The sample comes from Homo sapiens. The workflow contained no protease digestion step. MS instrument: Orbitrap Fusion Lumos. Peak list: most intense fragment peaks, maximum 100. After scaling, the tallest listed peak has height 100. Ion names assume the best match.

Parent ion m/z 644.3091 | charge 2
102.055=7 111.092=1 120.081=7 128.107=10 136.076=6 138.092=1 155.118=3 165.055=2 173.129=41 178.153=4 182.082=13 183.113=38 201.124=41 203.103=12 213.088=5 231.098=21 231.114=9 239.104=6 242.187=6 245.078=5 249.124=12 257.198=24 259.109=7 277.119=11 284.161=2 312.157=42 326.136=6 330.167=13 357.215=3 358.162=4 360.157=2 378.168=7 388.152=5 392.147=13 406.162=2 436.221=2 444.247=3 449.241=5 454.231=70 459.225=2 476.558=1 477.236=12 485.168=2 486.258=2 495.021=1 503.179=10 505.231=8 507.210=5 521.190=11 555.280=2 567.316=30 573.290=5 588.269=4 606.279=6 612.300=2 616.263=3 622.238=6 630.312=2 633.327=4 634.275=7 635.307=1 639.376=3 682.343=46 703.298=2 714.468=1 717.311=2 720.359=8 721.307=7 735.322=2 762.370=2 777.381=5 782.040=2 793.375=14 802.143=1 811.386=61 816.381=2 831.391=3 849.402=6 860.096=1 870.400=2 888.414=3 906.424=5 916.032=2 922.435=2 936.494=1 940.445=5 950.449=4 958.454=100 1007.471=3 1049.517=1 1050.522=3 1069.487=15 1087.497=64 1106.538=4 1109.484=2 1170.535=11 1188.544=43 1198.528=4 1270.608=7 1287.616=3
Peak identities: 182.082 is y1, 239.104 is y2, 326.136 is y3, 454.231 is y4, 567.316 is y5, 284.161 is y5++, 682.343 is y6, 811.386 is y7, 958.454 is y8, 1087.497 is y9, 1188.544 is y10, 201.124 is b2, 330.167 is b3, 477.236 is b4, 606.279 is b5, 721.307 is b6, 1049.517 is b9, 1106.538 is b10, 436.221 is y4-H2O, 793.375 is y7-H2O, 940.445 is y8-H2O, 1069.487 is y9-H2O, 1170.535 is y10-H2O, 183.113 is b2-H2O, 312.157 is b3-H2O, 459.225 is b4-H2O, 588.269 is b5-H2O, 703.298 is b6-H2O, 816.381 is b7-H2O, 173.129 is a2, 449.241 is a4, 635.307 is prec-H2O++, 1287.616 is prec, 203.103 is TE-CO internal, 213.088 is TE-H2O internal, 231.098 is TE internal, 242.187 is IK internal, 245.078 is ED internal, 249.124 is EF-CO internal, 259.109 is EF-H2O internal, 277.119 is EF internal, 357.215 is DIK internal, 358.162 is EDI internal, 360.157 is TEF-H2O internal, 378.168 is TEF internal, 388.152 is EFE-H2O internal, 392.147 is FED internal, 406.162 is EFE internal, 444.247 is DIKS internal, 486.258 is EDIK internal, 505.231 is FEDI internal, 507.210 is TEFE internal, 521.190 is EFED internal, 102.055 is imm E, 120.081 is imm F, 136.076 is imm Y
Top candidate: VTEFEDIKSGY
Chance of being right: 99%
Mods: none
Precursor error: +0.5 ppm
Matched intensity: 83%
Cleavages seen: 10 of 10
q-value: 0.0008